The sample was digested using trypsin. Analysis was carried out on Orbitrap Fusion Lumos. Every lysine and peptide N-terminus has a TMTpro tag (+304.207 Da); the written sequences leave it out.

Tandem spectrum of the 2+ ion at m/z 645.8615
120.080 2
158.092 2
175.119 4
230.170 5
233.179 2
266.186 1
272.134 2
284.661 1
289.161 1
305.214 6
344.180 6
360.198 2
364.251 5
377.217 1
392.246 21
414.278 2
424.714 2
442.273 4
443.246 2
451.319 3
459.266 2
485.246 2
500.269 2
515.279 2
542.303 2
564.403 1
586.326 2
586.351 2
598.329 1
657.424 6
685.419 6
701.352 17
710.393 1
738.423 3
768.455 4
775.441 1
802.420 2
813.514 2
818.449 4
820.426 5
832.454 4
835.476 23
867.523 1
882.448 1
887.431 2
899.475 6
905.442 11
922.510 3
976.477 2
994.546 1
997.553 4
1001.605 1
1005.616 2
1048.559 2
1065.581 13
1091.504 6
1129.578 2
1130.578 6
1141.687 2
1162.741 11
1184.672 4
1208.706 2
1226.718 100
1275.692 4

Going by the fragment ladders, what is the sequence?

The precursor at m/z 645.8615 with charge 2+ has a neutral mass of 1289.708 Da.

y-ion ladder, read starting at the C-terminus, from H2O plus a proton (19.018):
y1 175.119: +156.101 = R
y? 289.161: +114.042 = possibly N, or G + G
y? 360.198: +71.037 = A
y? 459.266: +99.068 = V
y? 802.420: +343.154 = a gap of unknown composition
y? 899.475: +97.055 = P
Delta mass, final y ion to intact peptide (MH+): 391.24 = S with the terminal +304.21

b ions read from the N-terminal end; the starting point is a proton (1.007):
b1 392.246: +391.239 = S with the terminal +304.21
b3 586.351: +194.105 = possibly P + P
b4 685.419: +99.068 = V
b5 832.454: +147.035 = M(+15.99)

The complement of y 802.420 lies 97.05 from b 586.351: P

These singly charged ions give only part of the sequence: SPPVM[Oxidation]VA<gap 114.042>R.

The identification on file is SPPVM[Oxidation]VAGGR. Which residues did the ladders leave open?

The gap of 114.042 is GG, calculated 114.043.
Total: 1289.709 Da calculated, 1289.708 Da from the precursor.

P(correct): 0.99
Peaks accounted for:
ion	m/z
y1-NH3	158.092
y1	175.119
y3-NH3	272.134
y3	289.161
intact tag	305.214
y4	360.198
a1	364.251
b1	392.246
y5	459.266
y6-CH4SO	542.303
b3	586.351
a4	657.424
b4	685.419
y8-CH4SO	738.423
b5-CH4SO	768.455
y8	802.420
b5	832.454
y9-CH4SO	835.476
b6-CH4SO	867.523
y9-NH3	882.448
y9	899.475